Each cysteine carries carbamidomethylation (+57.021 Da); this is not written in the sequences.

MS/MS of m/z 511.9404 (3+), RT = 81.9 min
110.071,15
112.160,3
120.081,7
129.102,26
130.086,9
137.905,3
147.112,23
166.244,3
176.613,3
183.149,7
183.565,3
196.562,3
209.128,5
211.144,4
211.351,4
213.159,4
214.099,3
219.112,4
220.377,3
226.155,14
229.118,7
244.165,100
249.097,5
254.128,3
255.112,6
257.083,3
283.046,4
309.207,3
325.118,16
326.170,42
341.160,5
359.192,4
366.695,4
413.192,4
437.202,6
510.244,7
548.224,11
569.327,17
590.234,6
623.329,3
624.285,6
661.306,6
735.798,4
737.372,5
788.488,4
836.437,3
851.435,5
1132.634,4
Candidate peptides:
* NPFQHIVEPLDPK [99%]
PTMs: none
Error: +0.4 ppm
Intensity explained: 71%
Bonds covered: 7 of 12
Protein match: Cytoplasmic aconitate hydratase (ACO1, A0A671UBX0)
Location: 7-19
Organism: Sparus aurata
Precursor neutral mass: 1532.799 Da
Order not fixed by the main ion series: N1-H5, P9-L10
Annotated peaks:
110.071  immonium H
120.081  immonium F
129.102  y1-H2O
130.086  y1-NH3
147.112  y1
183.149  int. PL-CO
211.144  int. PL
213.159  int. IV
226.155  y2-H2O
229.118  int. VE
244.165  y2
326.170  int. VEP
341.160  b3-H2O
359.192  y3
413.192  int. FQH
510.244  int. PFQH
569.327  y5
623.329  int. PFQHI
624.285  b5
737.372  b6
836.437  b7

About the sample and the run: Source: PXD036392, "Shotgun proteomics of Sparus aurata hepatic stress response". The material is from Sparus aurata. Recorded for this sample: material: liver; trial: overcrowding; time: 54 days. The digest was prepared with trypsin. The instrument was Q Exactive.